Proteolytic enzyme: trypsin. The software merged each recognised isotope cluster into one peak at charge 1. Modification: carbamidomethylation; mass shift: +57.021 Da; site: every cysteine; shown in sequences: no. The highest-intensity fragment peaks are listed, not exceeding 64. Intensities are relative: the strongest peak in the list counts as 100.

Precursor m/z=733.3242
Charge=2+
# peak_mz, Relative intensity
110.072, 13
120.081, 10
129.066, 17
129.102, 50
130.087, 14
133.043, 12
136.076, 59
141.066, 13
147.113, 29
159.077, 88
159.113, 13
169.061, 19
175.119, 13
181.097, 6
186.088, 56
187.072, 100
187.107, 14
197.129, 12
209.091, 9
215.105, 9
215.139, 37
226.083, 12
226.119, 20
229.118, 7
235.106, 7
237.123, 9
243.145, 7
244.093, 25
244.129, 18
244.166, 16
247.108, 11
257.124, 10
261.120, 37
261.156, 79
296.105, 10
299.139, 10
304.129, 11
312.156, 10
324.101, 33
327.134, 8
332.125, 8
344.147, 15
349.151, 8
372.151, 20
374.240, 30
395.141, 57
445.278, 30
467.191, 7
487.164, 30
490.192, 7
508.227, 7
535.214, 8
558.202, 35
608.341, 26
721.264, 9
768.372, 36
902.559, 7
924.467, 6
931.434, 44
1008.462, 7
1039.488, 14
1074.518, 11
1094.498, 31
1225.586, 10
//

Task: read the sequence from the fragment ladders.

Precursor m/z 733.3242 at 2+ works out to 1464.634 Da neutral mass.

y series from the C-terminal end, starting value H2O + H+ (19.018):
y1 147.113: +128.095 = K
y2 261.156: +114.043 = N
y3 374.240: +113.084 = L/I
y4 445.278: +71.038 = A
y5 608.341: +163.063 = Y
y6 768.372: +160.031 = C(+57.02)
y7 931.434: +163.062 = Y
y8 1094.498: +163.064 = Y
What is left from the last y ion to MH+: 371.14 = an unresolved gap

b series, reading in from the N-terminus, initial value a proton (1.007):
b 187.072: +186.065 = a gap that may be W, or A + D, or E + G (this step gives no order)
b 244.093: +57.021 = G
b 372.151: +128.058 = Q
b 535.214: +163.063 = Y

Putting the steps together: {186.065}GQYYCYALNK. This is not a full sequence. L = Leu or Ile.

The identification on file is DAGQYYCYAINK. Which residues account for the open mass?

186.065 Da is DA, whose residues add up to 186.064.
Total: 1464.634 Da calculated, 1464.634 Da from the precursor.

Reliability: strong
Other possibilities: DAGQYYCYALNK (very weak)
Peak labels (first sequence): 147.113: y1, 261.156: y2, 374.240: y3, 445.278: y4, 608.341: y5, 768.372: y6, 931.434: y7, 1094.498: y8, 187.072: b2, 244.093: b3, 372.151: b4, 535.214: b5, 129.102: y1-H2O, 130.087: y1-NH3, 243.145: y2-H2O, 244.129: y2-NH3, 169.061: b2-H2O, 226.083: b3-H2O, 159.077: a2, 129.066: int AG, 186.088: int GQ, 235.106: int YA, 257.124: int AGQ, 296.105: int YC-CO, 299.139: int YY-CO, 324.101: int YC, 327.134: int YY, 349.151: int GQY, 395.141: int CYA, 487.164: int YYC, 508.227: int CYAI, 558.202: int YCYA, 133.043: immonium C(cam), 136.076: immonium Y